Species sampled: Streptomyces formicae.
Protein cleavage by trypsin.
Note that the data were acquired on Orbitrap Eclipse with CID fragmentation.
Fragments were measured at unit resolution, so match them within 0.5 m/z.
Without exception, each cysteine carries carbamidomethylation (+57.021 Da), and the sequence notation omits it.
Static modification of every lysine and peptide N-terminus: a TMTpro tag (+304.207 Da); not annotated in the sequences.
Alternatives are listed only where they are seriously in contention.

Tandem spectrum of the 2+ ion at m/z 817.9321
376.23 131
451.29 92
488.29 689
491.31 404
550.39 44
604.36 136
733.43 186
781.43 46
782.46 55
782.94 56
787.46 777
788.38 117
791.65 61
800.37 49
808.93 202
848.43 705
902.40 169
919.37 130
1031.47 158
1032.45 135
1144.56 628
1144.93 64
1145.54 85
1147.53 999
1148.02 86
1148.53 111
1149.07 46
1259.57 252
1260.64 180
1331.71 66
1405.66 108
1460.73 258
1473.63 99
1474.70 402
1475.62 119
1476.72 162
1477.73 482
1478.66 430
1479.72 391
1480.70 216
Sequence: ADIEDALDLAER
Assignment confidence: 0.99
Error: +0.8 ppm
Matched intensity: 63%
Cleavages seen: 9 of 11
Organism: Streptomyces formicae
Order taken from the database: L7-D8, L9-A10
Explained peaks: 488.29: y4+, 787.46: y7+, 902.40: y8+, 1031.47: y9+, 1144.56: y10+, 1259.57: y11+, 376.23: b1+, 491.31: b2+, 604.36: b3+, 733.43: b4+, 848.43: b5+, 919.37: b6+, 1147.53: b8+, 1331.71: b10+, 1460.73: b11+, 808.93: prec-H2O++, 788.38: y7+ isotope